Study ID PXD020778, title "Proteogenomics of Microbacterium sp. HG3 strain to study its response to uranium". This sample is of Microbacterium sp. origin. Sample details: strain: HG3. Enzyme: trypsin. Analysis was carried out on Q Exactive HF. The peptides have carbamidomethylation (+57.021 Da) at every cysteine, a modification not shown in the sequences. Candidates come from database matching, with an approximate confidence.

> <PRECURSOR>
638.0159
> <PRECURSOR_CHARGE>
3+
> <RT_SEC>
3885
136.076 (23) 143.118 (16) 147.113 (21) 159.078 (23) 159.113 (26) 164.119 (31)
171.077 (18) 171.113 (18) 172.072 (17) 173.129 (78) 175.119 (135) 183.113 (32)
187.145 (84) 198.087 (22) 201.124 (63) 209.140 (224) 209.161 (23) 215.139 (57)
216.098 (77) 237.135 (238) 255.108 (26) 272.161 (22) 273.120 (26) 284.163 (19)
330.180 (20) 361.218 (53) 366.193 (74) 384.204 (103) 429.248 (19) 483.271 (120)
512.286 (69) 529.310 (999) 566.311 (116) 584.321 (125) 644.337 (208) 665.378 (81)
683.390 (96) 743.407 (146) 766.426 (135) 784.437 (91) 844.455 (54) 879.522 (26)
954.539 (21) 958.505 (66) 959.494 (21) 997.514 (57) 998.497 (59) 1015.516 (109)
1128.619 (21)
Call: HVFVTVTLGNTVDPASVR
Chance of being right: 99%
Mods: none | Molecular formula: C85H138N24O26 | Precursor error: +2.3 ppm | Bond coverage: 14 of 17 | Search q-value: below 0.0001 | Precursor neutral mass: 1911.026 Da
What each peak is: y(1) (175.119), y(3) (361.218), y(5) (529.310), y(6) (644.337), y(7) (743.407), y(8) (844.455), y(9) (958.505), y(10) (1015.516), b(2) (237.135), b(3) (384.204), b(4) (483.271), b(5) (584.321), b(6) (683.390), b(7) (784.437), b(9) (954.539), y(5)-NH3 (512.286), y(10)-H2O (997.514), y(10)-NH3 (998.497), b(3)-H2O (366.193), b(5)-H2O (566.311), b(6)-H2O (665.378), b(7)-H2O (766.426), a(2) (209.140), LG-CO internal (143.118), AS internal (159.078), LG internal (171.113), GN internal (172.072), VT-CO internal (173.129), VT-H2O internal (183.113), TL-CO internal (187.145), NT-H2O internal (198.087), VT internal (201.124), TL internal (215.139), NT internal (216.098), GNT-H2O internal (255.108), TLG internal (272.161), GNT internal (273.120)